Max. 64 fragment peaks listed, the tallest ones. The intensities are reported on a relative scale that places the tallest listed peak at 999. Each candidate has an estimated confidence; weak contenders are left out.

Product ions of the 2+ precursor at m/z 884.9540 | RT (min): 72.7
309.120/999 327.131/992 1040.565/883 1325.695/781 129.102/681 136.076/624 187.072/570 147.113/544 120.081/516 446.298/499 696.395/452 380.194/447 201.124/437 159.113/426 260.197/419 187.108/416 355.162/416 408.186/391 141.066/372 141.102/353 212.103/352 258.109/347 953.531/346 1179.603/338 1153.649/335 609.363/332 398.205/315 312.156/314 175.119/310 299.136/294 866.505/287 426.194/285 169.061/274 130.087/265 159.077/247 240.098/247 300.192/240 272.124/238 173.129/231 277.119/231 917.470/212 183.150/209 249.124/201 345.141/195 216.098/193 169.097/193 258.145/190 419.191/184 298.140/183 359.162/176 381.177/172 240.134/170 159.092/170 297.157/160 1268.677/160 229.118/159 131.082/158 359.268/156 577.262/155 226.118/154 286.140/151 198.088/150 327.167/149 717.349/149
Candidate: EGASVGDISSGLSYSVIK
Conf.: confident
Calculated mass: 1767.8891 Da
Bonds covered: 15 of 17
Organism: Treponema denticola
Neutral mass: 1767.893 Da
Annotated peaks:
ion	m/z
y1 +K	147.113
y2 +I	260.197
y3 +V	359.268
y4 +S	446.298
y5 +Y	609.363
y6 +S	696.395
y8 +GL	866.505
y9 +S	953.531
y10 +S	1040.565
y11 +I	1153.649
y12 +D	1268.677
y13 +G	1325.695
b2 +EG	187.072
b3 +A	258.109
b4 +S	345.141
y1-H2O	129.102
y1-NH3	130.087
b2-H2O	169.061
b3-H2O	240.098
b4-H2O	327.131
a2	159.077
int SV-CO	159.113
int SV-H2O	169.097
int IS-CO	173.129
int SV	187.108
int GAS-H2O	198.088
int IS	201.124
int GAS	216.098
int DI	229.118
int ASV-H2O	240.134
int ASV	258.145
int VGD	272.124
int GDI	286.140
int SVI	300.192
imm Y	136.076

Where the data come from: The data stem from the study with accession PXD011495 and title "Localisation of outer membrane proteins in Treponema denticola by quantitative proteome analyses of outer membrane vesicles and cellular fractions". Organism: Treponema denticola ATCC 35405. Recorded for this sample: strain: ATCC 35405. The digest was prepared with trypsin. Instrument = Q Exactive; fragmentation = HCD.